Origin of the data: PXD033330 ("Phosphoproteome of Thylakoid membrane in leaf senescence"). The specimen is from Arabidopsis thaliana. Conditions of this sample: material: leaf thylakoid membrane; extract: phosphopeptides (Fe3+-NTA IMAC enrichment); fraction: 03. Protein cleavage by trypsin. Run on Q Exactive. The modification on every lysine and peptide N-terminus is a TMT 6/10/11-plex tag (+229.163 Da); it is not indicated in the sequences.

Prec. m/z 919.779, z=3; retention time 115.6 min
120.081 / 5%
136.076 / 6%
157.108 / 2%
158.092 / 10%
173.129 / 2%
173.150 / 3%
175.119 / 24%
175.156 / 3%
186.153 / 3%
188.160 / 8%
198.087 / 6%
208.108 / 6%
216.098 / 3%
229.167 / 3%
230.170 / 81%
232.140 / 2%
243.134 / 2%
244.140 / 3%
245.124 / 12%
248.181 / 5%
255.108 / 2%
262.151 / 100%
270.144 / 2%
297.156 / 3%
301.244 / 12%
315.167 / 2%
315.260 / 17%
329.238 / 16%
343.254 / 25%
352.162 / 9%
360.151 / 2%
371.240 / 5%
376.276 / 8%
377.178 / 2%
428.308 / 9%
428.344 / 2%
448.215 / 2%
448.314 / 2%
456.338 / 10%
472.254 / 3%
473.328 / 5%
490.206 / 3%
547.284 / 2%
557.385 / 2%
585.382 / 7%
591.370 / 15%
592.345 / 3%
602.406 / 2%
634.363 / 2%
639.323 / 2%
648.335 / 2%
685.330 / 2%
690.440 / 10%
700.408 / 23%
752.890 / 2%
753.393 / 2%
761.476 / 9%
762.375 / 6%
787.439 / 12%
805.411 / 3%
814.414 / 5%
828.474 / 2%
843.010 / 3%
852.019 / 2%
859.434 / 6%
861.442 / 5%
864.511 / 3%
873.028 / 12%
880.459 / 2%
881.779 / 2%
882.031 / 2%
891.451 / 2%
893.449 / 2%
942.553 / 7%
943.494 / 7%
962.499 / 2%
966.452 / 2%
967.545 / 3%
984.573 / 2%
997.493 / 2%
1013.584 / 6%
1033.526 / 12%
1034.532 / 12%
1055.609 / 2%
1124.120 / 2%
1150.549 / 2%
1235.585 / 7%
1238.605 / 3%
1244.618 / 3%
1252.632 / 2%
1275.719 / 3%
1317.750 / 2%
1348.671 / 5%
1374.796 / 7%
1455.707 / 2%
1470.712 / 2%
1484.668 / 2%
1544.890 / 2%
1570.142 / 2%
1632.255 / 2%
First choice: LLEDSSS(+79.97)PDRLSDATVNTVADSR 80% or LLEDSS(+79.97)SPDRLSDATVNTVADSR 20%
Assigned peaks (best match): y1-H2O at 157.108, y1-NH3 at 158.092, y1 at 175.119, y4-NH3(2+) at 216.098, intact tag at 230.170, internal-LE at 243.134, y2-H2O at 244.140, y2-NH3 at 245.124, y2 at 262.151, internal-TVN-H2O at 297.156, internal-TVN at 315.167, a1 at 315.260, b1 at 343.254, y3-NH3 at 360.151, y3 at 377.178, a2 at 428.344, y4 at 448.215, b2 at 456.338, internal-DRLS at 472.254, y5 at 547.284, a3 at 557.385, b3 at 585.382, y6 at 648.335, b4 at 700.408, y14(2+) at 752.890, y14(2+) 13C at 753.393, y7 at 762.375, b5 at 787.439, y8 at 861.442, b7-H3PO4 at 943.494, y9 at 962.499, y10 at 1033.526, y10 13C at 1034.532, y12 at 1235.585, y13 at 1348.671